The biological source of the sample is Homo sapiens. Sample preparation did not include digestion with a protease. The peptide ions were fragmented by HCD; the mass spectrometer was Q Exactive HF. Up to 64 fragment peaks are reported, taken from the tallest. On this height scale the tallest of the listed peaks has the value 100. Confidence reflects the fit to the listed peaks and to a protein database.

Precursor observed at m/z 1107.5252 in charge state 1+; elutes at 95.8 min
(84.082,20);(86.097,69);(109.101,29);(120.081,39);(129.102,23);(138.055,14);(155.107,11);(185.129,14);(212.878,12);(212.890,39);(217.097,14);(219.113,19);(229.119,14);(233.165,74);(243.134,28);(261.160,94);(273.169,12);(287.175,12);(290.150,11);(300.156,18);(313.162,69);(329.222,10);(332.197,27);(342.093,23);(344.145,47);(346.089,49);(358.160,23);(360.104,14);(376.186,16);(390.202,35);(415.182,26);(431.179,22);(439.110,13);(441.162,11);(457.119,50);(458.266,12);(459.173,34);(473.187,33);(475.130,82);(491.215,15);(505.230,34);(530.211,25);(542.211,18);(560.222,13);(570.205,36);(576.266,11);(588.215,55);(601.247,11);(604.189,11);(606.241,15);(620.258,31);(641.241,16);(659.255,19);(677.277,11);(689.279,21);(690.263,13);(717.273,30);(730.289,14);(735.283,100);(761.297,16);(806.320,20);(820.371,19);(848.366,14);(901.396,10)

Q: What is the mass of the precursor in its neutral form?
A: The value is 1106.518 Da, the product of (m/z − 1.00728) and 1.

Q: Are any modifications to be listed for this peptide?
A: No, there is none to report.

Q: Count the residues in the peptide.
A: The peptide is 10 residues long.

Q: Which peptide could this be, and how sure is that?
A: FLEDDDIAAV (98%)

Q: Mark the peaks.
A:
b6 735.283
b2 261.160
int. EDDD 475.130
a2 233.165
immonium L/I 86.097
int. DDD 346.089
int. DDI 344.145
immonium F 120.081
b3 390.202
int. DDDI 459.173
b4 505.230
int. LEDD 473.187
b5 620.258
b6-H2O 717.273
int. DDIA 415.182
int. LED 358.160
int. EDD-H2O 342.093
a7 820.371
int. DIA 300.156
b7 848.366
int. EDD 360.104
b8-H2O 901.396